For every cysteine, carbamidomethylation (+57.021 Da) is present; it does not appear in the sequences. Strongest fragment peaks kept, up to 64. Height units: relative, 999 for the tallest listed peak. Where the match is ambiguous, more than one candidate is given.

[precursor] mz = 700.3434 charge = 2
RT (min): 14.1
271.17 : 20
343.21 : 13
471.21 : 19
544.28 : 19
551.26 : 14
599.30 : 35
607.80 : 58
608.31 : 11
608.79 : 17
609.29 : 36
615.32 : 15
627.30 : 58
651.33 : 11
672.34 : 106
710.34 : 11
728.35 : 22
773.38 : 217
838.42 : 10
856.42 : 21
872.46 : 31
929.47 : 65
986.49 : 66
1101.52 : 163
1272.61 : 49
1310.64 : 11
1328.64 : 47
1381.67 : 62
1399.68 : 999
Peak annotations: 343.21: y3; 544.28: y6; 615.32: y7; 672.34: y8; 773.38: y9; 872.46: y10; 929.47: y11; 986.49: y12; 1101.52: y13; 551.26: y13 2+; 607.80: y14 2+; 1328.64: y16; 471.21: b6; 627.30: b8; 728.35: b9; 856.42: b11; 599.30: y14-NH3 2+; 1310.64: y16-H2O; 609.29: b8-H2O; 710.34: b9-H2O; 1399.68: parent
Best hit: AGGLN(deam)GGVTGAGSGPAR
Probability correct: 0.99
Calculated mass: 1398.6852 Da | Explained intensity: 92% | From protein: DUF7732 domain-containing protein (PDIGIT_LOCUS12621, A0A9W4UQV3) | Residues: 95-111 | Residues whose order the peaks leave open: G12-G14, P15-R17

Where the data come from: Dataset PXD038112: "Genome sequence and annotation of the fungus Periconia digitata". The analysed material came from Periconia digitata. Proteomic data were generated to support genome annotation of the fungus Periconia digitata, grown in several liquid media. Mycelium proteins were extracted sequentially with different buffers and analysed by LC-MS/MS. The sample: strain: Y3 (CNCM I-4278); material: mycelium. The sample was digested using trypsin. Mass spectrometer: timsTOF Pro.